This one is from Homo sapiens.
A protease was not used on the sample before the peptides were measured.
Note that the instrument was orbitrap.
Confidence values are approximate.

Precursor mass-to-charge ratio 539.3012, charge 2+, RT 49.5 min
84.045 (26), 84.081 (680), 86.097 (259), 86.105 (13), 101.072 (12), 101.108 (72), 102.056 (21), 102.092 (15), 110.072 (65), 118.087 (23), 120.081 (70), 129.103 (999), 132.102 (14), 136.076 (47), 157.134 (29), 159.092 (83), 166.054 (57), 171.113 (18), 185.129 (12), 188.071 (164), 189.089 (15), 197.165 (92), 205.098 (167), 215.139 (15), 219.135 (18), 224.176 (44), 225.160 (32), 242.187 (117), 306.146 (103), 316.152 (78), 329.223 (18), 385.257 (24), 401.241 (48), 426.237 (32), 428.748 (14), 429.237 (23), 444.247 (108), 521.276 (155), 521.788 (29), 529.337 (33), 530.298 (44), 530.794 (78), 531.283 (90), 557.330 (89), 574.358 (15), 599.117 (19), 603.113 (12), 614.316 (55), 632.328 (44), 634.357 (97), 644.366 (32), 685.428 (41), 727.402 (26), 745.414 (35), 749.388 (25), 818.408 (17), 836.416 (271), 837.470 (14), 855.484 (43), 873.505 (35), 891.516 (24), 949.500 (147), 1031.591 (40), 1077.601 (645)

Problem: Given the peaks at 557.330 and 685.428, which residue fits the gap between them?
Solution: gap=128.098; residue=lysine (K); residue mass=128.095

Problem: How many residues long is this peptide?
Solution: It has 9 residues.

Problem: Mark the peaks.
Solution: 205.098 y1, 306.146 y2, 521.276 y4, 634.357 y5, 749.388 y6, 836.416 y7, 949.500 y8, 242.187 b2, 329.223 b3, 444.247 b4, 557.330 b5, 685.428 b6, 873.505 b8, 818.408 y7-H2O, 224.176 b2-H2O, 225.160 b2-NH3, 426.237 b4-H2O, 428.748 b8-NH3²⁺, 101.108 a1, 529.337 a5, 530.298 prec-H2O²⁺, 530.794 prec-NH3²⁺, 1077.601 prec, 316.152 int(LSD), 429.237 int(LSDI), 84.081 K-NH3 immonium, 86.097 L/I immonium, 159.092 W immonium

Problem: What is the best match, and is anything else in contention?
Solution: KLSDIKSTW - very strong, 99%

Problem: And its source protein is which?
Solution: Trinucleotide repeat-containing gene 6C protein (TNRC6C, Q9HCJ0), residues 1683 to 1691.

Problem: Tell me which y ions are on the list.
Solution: y1, y2, y4, y5, y6, y7 and y8.

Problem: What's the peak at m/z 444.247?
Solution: m/z 444.247, ion b4, the first 4 residues (KLSD), charge 1+.

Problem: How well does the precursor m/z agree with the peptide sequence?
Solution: Calculated m/z 539.3006 implies an error of +1.1 ppm.